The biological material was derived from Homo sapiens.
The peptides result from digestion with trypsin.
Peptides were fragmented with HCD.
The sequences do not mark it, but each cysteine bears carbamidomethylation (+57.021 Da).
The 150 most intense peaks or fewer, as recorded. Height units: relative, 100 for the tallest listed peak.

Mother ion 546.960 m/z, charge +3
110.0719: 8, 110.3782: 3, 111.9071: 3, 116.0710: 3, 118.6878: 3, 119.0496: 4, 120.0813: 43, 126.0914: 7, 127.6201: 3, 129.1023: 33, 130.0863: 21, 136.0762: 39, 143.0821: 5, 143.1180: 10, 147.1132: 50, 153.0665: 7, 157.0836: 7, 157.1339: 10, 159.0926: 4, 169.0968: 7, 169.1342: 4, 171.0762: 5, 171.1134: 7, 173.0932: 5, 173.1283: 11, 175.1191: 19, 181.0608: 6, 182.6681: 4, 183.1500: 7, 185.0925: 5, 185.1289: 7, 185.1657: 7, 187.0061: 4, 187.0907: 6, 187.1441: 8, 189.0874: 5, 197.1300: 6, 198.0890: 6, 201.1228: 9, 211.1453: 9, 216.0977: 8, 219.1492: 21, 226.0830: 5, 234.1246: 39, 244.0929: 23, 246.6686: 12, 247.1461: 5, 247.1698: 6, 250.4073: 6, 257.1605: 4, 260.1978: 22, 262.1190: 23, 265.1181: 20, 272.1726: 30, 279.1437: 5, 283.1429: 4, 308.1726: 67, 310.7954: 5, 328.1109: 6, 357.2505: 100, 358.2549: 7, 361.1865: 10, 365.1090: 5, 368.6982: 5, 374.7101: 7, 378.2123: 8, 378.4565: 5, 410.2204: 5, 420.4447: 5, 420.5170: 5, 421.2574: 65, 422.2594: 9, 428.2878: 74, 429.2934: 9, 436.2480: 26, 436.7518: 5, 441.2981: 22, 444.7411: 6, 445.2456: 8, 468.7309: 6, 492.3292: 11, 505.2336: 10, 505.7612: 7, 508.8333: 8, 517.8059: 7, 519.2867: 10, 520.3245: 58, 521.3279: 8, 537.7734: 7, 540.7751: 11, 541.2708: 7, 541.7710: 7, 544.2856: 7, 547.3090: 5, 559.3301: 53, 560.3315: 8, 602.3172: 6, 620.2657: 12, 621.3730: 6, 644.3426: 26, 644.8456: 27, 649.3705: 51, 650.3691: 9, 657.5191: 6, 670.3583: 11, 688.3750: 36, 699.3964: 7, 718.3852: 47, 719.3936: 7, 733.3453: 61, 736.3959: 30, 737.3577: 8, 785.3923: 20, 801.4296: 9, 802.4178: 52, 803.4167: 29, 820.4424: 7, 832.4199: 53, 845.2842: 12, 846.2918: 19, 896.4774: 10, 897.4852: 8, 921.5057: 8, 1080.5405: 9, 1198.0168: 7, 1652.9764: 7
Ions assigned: 147.1132: y1 +K, 260.1978: y2 +L, 357.2505: y3 +P, 428.2878: y4 +A, 559.3301: y5 +M, 688.3750: y6 +E, 802.4178: y7 +N, 171.1134: b1 +(+42.01)-K, 308.1726: b2 +H, 421.2574: b3 +L, 520.3245: b4 +V, 649.3705: b5 +E, 736.3959: b6 +S, 1080.5405: b9 +TNE, 540.7751: b9++, 129.1023: y1-H2O, 130.0863: y1-NH3, 670.3583: y6-H2O, 785.3923: y7-NH3, 718.3852: b6-H2O, 410.2204: b7-H2O++, 143.1180: a1, 492.3292: a4, 621.3730: a5, 169.0968: int(AP), 171.0762: int(ST-H2O), 183.1500: int(PL-CO), 189.0874: int(ST), 198.0890: int(TN-H2O), 211.1453: int(PL), 216.0977: int(TN), 226.0830: int(NE-H2O), 244.0929: int(NE), 110.0719: Imm-H, 358.2549: y3 13C, 422.2594: b3 13C, 429.2934: y4 13C, 521.3279: b4 13C, 560.3315: y5 13C, 650.3691: b5 13C, 719.3936: b6-H2O 13C, 803.4167: y7 13C
Peptide: (+42.01)-KHLVESTNEMAPLK
Probability correct: 0.98
Mods: acetylation on the N-terminus | Elemental formula: C71H119N19O23S | Monoisotopic mass: 1637.8447 Da | Bonds covered: 13 of 13 | Protein: UDP-glucose:glycoprotein glucosyltransferase 1 (UGGT1, Q9NYU2) | Protein's organism: Homo sapiens | Observed mass: 1637.858 Da | Order not shown by the fragments: none